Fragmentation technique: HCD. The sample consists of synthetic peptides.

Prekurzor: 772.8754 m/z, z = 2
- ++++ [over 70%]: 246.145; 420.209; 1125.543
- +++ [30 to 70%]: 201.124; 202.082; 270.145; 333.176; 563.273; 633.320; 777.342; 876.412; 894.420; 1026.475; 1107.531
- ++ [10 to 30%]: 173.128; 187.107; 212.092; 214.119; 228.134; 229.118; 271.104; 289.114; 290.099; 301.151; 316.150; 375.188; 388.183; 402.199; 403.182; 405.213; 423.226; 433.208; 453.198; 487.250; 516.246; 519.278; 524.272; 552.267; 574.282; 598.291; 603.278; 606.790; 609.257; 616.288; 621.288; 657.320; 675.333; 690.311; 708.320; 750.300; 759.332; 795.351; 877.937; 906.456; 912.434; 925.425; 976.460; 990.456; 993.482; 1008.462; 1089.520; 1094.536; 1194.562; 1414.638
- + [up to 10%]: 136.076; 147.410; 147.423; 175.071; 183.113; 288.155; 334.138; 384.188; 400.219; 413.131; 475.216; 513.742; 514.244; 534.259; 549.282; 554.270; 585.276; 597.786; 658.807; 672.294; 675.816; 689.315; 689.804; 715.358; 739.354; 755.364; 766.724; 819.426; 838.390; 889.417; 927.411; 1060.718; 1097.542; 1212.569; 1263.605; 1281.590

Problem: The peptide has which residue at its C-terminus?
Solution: L/I (leucine or isoleucine).

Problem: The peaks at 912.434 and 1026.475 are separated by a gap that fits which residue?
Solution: That is a gap of 114.041, so it matches asparagine (N) (residue mass 114.043).

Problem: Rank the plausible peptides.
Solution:
1. VTSYTSSSVNVSSNL | 0.99

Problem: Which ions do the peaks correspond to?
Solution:
136.076 → immonium Y
173.128 → a2
175.071 → int. SS
183.113 → b2-H2O
187.107 → int. SV
201.124 → b2
202.082 → int. SN
214.119 → int. VN
228.134 → y2-H2O
229.118 → y2-NH3
246.145 → y2
270.145 → b3-H2O
271.104 → int. SSN-H2O
288.155 → b3
289.114 → int. SSN
301.151 → int. SVN
316.150 → y3-NH3
333.176 → y3
388.183 → int. SSVN
400.219 → int. SVNV
402.199 → y4-H2O
403.182 → y4-NH3
420.209 → y4
433.208 → b4-H2O
453.198 → int. TSYT
519.278 → y5
524.272 → a5
534.259 → b5-H2O
552.267 → b5
616.288 → y6-NH3
621.288 → b6-H2O
633.320 → y6
708.320 → b7-H2O
715.358 → y7-NH3
795.351 → b8-H2O
819.426 → y8
889.417 → y9-NH3
894.420 → b9-H2O
906.456 → y9
912.434 → b9
976.460 → y10-NH3
993.482 → y10
1008.462 → b10-H2O
1026.475 → b10
1094.536 → y11
1097.542 → a11
1107.531 → b11-H2O
1125.543 → b11
1194.562 → b12-H2O
1212.569 → b12
1281.590 → b13-H2O

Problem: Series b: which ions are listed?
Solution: b2, b3, b5, b9, b10, b11 and b12.

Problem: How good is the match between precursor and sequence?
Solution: By calculation the m/z is 772.8756, which means an error of -0.2 ppm.